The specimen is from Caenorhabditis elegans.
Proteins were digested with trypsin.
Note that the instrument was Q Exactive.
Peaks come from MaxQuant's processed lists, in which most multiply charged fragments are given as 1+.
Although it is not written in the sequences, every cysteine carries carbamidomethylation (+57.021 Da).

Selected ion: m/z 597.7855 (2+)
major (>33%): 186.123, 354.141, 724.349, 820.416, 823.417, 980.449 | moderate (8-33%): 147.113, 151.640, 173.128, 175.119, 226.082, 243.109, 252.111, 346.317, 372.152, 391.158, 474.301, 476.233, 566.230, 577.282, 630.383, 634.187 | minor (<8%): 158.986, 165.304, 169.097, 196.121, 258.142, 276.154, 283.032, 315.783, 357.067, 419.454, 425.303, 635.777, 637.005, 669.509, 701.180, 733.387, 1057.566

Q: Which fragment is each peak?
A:
147.113	y1
276.154	y2
476.233	y4
577.282	y5
724.349	y6
823.417	y7
372.152	b3
258.142	y2-H2O
226.082	b2-H2O
354.141	b3-H2O
243.109	NQ internal

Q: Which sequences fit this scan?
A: {"ENQVFTAEEK": "99%"}

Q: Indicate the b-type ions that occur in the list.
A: b3.